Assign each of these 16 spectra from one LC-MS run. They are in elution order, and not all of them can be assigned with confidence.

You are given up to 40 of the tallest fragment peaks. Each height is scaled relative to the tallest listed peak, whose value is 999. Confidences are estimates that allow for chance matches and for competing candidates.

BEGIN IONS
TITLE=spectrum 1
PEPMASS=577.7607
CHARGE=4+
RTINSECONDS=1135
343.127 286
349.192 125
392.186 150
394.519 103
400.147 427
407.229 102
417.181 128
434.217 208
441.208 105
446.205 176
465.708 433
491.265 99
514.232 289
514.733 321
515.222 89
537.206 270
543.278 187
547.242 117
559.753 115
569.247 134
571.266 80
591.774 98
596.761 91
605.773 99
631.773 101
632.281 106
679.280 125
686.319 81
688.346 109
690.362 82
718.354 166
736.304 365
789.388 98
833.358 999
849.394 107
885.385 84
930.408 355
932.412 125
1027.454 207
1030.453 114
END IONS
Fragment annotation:
400.147	y3
537.206	y4
679.280	y6
736.304	y7
833.358	y8
417.181	y8++
930.408	y9
465.708	y9++
1027.454	y10
514.232	y10++
932.412	b9
849.394	y16-NH3++
343.127	b4-H2O
514.733	b10-H2O++
515.222	b10-NH3++
631.773	b12-H2O++
434.217	int(PGAAH)
446.205	int(PNYA)
491.265	int(PPPGAA)
Candidate peptides:
* SGSQ[Deamidated]MTNKPNYAPPPGAAHHDE picked at isotope +1, probability 30%
* SGSQMTN[Deamidated]KPNYAPPPGAAHHDE picked at isotope +1, probability 25%
* SGSQMTNKPN[Deamidated]YAPPPGAAHHDE picked at isotope +1, probability 20%
* SGSQMTNKPNYAPPPGAAHHDE picked at isotope +2, probability 10%
Deamidation and a 13C precursor both add about 1 Da.
Protein: LIM zinc-binding domain-containing protein (BJG266_LOCUS4070, A0A813PR59)

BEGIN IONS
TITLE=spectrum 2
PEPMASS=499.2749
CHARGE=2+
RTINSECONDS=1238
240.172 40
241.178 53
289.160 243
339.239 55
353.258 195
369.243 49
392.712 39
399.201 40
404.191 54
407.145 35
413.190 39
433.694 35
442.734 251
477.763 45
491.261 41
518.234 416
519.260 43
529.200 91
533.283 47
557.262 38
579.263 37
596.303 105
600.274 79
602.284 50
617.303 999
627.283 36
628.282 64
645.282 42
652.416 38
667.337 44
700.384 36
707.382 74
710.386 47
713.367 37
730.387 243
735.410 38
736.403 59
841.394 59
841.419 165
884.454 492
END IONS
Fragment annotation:
289.160	y2
404.191	y3
518.234	y4
617.303	y5
730.387	y6
884.454	y8
442.734	y8++
600.274	y5-NH3
713.367	y6-NH3
240.172	a3
Candidate peptides:
* IAT[Dehydrated]IVNDNR, probability 90%

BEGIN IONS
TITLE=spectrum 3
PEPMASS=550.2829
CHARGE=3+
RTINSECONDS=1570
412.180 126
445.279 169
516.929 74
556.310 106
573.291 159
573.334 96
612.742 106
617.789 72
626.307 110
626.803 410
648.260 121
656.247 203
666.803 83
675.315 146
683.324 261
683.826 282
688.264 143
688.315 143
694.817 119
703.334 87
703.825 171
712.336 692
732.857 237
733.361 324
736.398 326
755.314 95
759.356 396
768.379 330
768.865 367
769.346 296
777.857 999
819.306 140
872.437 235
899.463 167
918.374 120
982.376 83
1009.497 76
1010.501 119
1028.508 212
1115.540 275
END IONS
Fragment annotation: nothing assigned
Candidate peptides: no confident match

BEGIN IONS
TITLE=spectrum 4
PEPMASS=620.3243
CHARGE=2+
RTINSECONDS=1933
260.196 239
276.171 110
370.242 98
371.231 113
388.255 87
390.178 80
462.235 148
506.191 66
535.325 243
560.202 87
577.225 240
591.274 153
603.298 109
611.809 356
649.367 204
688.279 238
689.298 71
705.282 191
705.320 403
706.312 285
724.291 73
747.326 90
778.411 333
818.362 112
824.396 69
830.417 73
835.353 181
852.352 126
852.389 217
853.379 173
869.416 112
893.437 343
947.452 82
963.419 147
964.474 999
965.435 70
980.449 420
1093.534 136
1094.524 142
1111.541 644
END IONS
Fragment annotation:
260.196	y2
388.255	y3
535.325	y4
649.367	y5
778.411	y6
893.437	y7
964.474	y8
1111.541	y9
276.171	b2
462.235	b4
591.274	b5
705.320	b6
852.389	b7
980.449	b8
1093.534	b9
370.242	y3-H2O
371.231	y3-NH3
947.452	y8-NH3
1094.524	y9-NH3
963.419	b8-NH3
824.396	a7
611.809	prec-NH3++
390.178	int(NFQ)
506.191	int(DENF)
Candidate peptides:
* KFADENFQLK, probability 85%
* KFADENFQIK, probability 15%
I/L variants: identical fragment masses.

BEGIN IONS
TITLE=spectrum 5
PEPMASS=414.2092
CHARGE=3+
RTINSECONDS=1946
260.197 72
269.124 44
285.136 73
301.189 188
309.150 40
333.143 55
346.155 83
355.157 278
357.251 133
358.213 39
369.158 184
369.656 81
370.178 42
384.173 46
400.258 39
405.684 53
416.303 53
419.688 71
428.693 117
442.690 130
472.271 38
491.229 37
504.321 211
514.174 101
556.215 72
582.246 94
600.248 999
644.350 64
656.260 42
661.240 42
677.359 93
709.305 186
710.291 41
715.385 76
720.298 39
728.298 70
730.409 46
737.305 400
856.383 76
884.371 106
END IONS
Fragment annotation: nothing assigned
Candidate peptides: none found

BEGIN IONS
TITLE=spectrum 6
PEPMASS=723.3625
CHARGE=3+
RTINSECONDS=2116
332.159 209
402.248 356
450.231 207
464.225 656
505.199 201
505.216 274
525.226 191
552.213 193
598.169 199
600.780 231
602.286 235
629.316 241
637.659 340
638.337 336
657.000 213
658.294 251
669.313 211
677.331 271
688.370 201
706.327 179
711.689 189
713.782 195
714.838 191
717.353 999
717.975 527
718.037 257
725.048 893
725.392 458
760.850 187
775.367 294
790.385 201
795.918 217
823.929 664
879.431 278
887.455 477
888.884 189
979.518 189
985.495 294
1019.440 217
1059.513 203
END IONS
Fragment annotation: nothing assigned
Candidate peptides: no peptide assigned

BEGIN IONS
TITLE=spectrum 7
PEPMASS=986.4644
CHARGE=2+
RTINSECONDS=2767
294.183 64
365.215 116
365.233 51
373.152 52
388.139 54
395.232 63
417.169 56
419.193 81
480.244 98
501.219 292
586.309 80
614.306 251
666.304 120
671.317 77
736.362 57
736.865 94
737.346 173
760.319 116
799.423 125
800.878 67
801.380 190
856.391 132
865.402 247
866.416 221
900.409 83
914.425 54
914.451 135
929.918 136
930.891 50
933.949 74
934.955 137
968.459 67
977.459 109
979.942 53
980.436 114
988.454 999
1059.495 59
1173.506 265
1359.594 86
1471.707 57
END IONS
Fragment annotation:
294.183	y2
365.215	y3
480.244	y4
666.304	y6
737.346	y7
900.409	y8
501.219	b4
614.306	b5
671.317	b6
856.391	y16-NH3++
586.309	a5
Candidate peptides:
* IEEELGNNATYAGEDAFK picked at isotope +1, probability 95%

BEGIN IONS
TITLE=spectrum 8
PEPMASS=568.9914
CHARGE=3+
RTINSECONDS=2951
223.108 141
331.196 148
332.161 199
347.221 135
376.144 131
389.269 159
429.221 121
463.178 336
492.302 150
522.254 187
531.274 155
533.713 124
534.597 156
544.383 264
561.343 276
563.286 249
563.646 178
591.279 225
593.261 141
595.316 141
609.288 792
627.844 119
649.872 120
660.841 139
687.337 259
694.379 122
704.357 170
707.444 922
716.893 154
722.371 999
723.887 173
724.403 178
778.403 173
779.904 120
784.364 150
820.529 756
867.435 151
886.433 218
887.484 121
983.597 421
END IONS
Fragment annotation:
544.383	y4
707.444	y5
820.529	y6
983.597	y7
492.302	y7++
724.403	y11++
522.254	b4
609.288	b5
722.371	b6
591.279	b5-H2O
704.357	b6-H2O
867.435	b7-H2O
331.196	a3
694.379	a6
561.343	int(IYK[Carbamidomethyl]V)
Candidate peptides:
* KETYSIYIYK[Carbamidomethyl]VLK, probability 65%
* KETYSIYIYKVLK[Carbamidomethyl], probability 10%
These differ only in where the modification sits.

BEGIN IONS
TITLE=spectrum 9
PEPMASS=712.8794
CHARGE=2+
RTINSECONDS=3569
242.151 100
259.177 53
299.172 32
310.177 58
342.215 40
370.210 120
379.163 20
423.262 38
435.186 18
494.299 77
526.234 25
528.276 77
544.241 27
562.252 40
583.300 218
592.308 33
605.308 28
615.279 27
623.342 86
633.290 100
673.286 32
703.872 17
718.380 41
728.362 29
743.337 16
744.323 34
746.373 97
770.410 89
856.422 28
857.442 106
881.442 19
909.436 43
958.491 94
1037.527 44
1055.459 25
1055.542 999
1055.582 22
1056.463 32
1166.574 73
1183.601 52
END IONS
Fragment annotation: nothing assigned
Candidate peptides: no confident match

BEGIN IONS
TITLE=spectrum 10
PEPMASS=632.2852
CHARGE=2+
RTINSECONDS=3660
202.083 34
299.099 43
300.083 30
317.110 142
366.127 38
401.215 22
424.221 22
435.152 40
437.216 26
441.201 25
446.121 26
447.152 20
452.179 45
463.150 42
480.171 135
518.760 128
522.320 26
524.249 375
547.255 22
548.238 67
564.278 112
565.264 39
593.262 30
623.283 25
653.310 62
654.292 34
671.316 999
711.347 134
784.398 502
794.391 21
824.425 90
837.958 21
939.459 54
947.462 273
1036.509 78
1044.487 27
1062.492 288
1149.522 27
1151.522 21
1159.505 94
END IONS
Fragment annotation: nothing assigned
Candidate peptides: unassigned

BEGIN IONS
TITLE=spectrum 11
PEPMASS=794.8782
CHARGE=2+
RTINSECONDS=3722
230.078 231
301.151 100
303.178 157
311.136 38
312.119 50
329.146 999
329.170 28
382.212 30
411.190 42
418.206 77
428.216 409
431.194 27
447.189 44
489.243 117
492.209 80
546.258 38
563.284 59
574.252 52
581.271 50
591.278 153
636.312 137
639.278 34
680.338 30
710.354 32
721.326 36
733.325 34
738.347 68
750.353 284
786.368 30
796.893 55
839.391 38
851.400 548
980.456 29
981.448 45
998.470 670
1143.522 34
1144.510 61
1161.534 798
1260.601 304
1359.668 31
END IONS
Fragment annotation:
303.178	y2
418.206	y3
489.243	y4
636.312	y5
750.353	y6
1260.601	y10
1359.668	y11
680.338	y11++
230.078	b2
329.146	b3
839.391	b7
733.325	y6-NH3
311.136	b3-H2O
312.119	b3-NH3
301.151	a3
786.368	prec-NH3++
Candidate peptides:
* NDVIYFSNFADQR, probability 99%
Protein: Peptidase S9 prolyl oligopeptidase catalytic domain-containing protein (EDS130_LOCUS2063, A0A814KHS0)

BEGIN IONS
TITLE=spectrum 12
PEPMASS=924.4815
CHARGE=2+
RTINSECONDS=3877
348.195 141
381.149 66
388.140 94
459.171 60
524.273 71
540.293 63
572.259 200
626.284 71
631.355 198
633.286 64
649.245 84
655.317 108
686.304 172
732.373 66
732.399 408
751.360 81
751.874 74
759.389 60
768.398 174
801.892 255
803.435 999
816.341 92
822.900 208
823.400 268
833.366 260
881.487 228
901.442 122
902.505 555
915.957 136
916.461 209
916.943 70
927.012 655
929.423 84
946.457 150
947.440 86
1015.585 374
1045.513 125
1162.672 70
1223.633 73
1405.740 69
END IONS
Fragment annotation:
631.355	y5
732.399	y6
803.435	y7
902.505	y8
1015.585	y9
1162.672	y10
1405.740	y12
572.259	b5
686.304	b6
833.366	b7
946.457	b8
1045.513	b9
759.389	y13-NH3++
823.400	y14-H2O++
816.341	b7-NH3
929.423	b8-NH3
915.957	prec-NH3++
916.461	prec-NH3++ isotope
Candidate peptides:
* ALEEENFLVATNQTVR[Methyl], probability 85%

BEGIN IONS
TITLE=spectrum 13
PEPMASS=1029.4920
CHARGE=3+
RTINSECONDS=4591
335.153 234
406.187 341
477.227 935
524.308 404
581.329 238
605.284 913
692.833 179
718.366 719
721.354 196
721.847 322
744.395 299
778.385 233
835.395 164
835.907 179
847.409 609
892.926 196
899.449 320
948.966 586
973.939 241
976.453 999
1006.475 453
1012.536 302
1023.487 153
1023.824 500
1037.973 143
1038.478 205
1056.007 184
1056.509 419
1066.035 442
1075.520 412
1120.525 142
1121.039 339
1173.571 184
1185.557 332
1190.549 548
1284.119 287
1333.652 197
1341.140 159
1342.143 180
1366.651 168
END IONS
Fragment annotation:
335.153	y2
406.187	y3
477.227	y4
605.284	y5
718.366	y6
847.409	y7
1190.549	y10
973.939	y17++
1037.973	y18++
899.449	b8
1012.536	b9
692.833	b12++
721.354	b13++
835.395	b15++
948.966	b17++
1120.525	b20++
1341.140	b24++
1366.651	b12-H2O
1023.487	prec-H2O+++
1023.824	prec-NH3+++
1038.478	y18++ isotope
Candidate peptides:
* NLEADDKLIQDEGIDNLT[Formyl]VDELQAAC[Carbamidomethyl]R, probability 85%

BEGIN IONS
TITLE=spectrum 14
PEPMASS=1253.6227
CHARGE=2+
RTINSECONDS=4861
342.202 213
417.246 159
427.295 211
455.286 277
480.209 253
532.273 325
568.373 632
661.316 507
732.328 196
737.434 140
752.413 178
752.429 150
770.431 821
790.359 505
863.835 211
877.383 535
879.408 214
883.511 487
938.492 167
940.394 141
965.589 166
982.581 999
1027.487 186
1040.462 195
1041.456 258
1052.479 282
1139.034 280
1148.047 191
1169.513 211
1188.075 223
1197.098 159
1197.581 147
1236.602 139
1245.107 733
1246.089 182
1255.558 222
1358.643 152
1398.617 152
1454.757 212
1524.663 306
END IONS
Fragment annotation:
417.246	y3
342.202	b3
455.286	b4
568.373	b5
770.431	b7
883.511	b8
982.581	b9
1188.075	y20-NH3++
752.413	b7-H2O
427.295	a4
Candidate peptides:
* IVEILSDIVQNN[Deamidated]QFSEEEIER picked at isotope +1, probability 30%
* IVEILSDIVQN[Deamidated]NQFSEEEIER picked at isotope +1, probability 20%
* IVEILSDIVQNNQ[Deamidated]FSEEEIER picked at isotope +1, probability 10%
* IVEILSDIVQ[Deamidated]NNQFSEEEIER picked at isotope +1, probability 5%

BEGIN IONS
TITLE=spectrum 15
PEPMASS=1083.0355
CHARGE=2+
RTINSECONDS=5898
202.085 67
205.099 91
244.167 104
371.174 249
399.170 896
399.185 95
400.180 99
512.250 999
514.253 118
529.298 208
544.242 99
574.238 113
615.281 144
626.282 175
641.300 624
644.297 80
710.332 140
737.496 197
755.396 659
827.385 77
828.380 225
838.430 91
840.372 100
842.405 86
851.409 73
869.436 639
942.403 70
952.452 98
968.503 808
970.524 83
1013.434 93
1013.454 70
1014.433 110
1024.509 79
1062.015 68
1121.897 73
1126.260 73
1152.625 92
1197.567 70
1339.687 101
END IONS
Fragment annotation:
244.167	y2
529.298	y5
755.396	y7
869.436	y8
968.503	y9
1152.625	y11
399.170	b4
512.250	b5
641.300	b6
827.385	b7
942.403	b8
1013.434	b9
1197.567	b11
371.174	a4
544.242	int(LEWD)
1014.433	b9 isotope
Candidate peptides:
* C[Pyro-carbamidomethyl]VGVLEWDAAIVNPEGIDPK, probability 70%

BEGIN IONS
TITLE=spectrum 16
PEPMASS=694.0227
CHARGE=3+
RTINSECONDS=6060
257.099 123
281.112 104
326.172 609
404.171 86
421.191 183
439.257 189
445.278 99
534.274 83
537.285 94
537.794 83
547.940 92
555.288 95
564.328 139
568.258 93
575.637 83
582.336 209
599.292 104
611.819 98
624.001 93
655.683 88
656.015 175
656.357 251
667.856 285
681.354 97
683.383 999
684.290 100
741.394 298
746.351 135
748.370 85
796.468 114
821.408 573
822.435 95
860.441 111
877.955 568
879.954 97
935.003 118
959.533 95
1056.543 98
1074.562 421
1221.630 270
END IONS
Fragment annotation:
445.278	y4
582.336	y5
683.383	y6
796.468	y7
959.533	y8
1074.562	y9
1221.630	y10
667.856	y11++
741.394	y12++
821.408	y13++
877.955	y14++
655.683	y16+++
326.172	b3
439.257	b4
599.292	b5
746.351	b6
1056.543	y9-H2O
421.191	int(LC[Carbamidomethyl]F)
534.274	int(LLC[Carbamidomethyl]F)
568.258	int(C[Carbamidomethyl]FLF)
656.015	y16+++ isotope
Candidate peptides:
* DPLLC[Carbamidomethyl]FLFDYITHGLAK[Carbamidomethyl], probability 55%
* DPLLC[Carbamidomethyl]FLFDYITH[Carbamidomethyl]GLAK, probability 10%
These differ only in where the modification sits.

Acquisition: The sample analysed here came from Adineta vaga. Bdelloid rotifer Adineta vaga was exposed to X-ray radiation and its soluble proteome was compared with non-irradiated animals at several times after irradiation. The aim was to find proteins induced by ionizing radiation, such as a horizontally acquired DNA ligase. The sample: material: whole animal soluble protein extract. Enzymatic digestion was performed using trypsin. Instrument = timsTOF Pro.